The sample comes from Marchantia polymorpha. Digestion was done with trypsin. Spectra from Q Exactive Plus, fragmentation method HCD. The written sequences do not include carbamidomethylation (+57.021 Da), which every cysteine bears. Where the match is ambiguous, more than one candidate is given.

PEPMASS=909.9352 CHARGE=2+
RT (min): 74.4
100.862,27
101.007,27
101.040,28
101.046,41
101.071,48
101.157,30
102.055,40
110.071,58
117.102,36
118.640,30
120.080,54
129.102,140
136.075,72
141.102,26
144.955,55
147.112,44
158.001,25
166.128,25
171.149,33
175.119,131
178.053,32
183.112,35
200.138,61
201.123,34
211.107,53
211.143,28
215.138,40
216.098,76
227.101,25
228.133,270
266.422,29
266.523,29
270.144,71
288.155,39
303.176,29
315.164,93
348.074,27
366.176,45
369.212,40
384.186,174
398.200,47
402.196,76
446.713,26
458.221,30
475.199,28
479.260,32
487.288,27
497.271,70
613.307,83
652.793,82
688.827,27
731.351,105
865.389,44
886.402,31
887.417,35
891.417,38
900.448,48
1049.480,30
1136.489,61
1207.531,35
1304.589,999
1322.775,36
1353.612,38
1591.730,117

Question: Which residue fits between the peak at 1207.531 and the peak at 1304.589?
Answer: The spacing of 97.058 matches proline (P), whose residue mass is 97.053.

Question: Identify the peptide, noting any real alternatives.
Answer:
1) VQSSIPASYSADYFQR (prob. 99%)

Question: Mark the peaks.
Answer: 175.119 (y1), 303.176 (y2), 613.307 (y4), 886.402 (y7), 1136.489 (y9), 1207.531 (y10), 1304.589 (y11), 652.793 (y11++), 1591.730 (y14), 228.133 (b2), 315.164 (b3), 402.196 (b4), 211.107 (b2-NH3), 384.186 (b4-H2O), 497.271 (b5-H2O), 200.138 (a2), 183.112 (int. SI-H2O), 201.123 (int. SI), 211.143 (int. IP), 216.098 (int. QS), 270.144 (int. SSI-H2O), 288.155 (int. SSI), 369.212 (int. SIPA), 101.071 (immonium Q), 120.080 (immonium F), 136.075 (immonium Y)

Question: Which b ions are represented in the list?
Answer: b2, b3 and b4.

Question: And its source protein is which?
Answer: Hepatocellular carcinoma-associated antigen 59 domain-containing protein (AXG93_2508s1010, A0A176WD31), residues 188 to 203.

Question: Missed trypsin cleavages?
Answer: There are none.